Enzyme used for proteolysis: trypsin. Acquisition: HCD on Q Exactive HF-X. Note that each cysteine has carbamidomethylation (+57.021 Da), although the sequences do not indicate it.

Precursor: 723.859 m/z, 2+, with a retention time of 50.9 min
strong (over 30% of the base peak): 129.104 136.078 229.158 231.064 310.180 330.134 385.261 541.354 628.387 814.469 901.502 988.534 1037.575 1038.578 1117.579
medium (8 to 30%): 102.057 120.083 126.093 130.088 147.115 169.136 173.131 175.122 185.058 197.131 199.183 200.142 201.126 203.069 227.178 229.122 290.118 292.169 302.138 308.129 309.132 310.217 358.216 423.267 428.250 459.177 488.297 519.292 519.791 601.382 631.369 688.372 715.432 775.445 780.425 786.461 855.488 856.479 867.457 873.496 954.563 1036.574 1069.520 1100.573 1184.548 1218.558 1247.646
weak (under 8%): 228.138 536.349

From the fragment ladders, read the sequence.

The precursor appears at m/z 723.859 with charge 2+; its neutral mass is 1445.703 Da.

y ions: C-terminus first, starting mass water plus a proton (19.018):
y2 229.158: +210.140 = a gap that could be L/I + P
y3 385.261: +156.103 = R
y? 541.354: +156.093 = a gap that could be R, or G + V
y? 628.387: +87.033 = S
y? 814.469: +186.082 = W
y? 901.502: +87.033 = S
y? 988.534: +87.032 = S
y? 1117.579: +129.045 = E
Step from the last y ion to MH+: 329.13 = residues not identified by this step

From a start of one proton (1.007), the b ions read from the N-terminal end:
b2 231.064: +230.057 = tentatively D + D
b3 330.134: +99.070 = V
b4 459.177: +129.043 = E
b? 1218.558: +759.381 = residues not identified by this step
Step from the last b ion to MH+ less water: 210.14 = a gap that could be L/I + P

Result: [230.057]VESSWS[156.093]R[210.140], incomplete where a mass is shown.

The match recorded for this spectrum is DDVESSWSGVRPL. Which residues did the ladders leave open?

DD accounts for the 230.057 gap (calc. 230.054).
GV accounts for the 156.093 gap (calc. 156.090).
PL accounts for the 210.140 gap (calc. 210.137).
Calculated mass 1445.679 Da; observed 1445.703 Da.

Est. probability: 0.99
What each peak is: 988.534 y9 | 628.387 y6 | 330.134 b3 | 1117.579 y10 | 231.064 b2 | 385.261 y3 | 814.469 y7 | 901.502 y8 | 541.354 y5 | 229.158 y2 | 203.069 a2 | 459.177 b4 | 1218.558 b11 | 302.138 a3 | 102.057 imm. E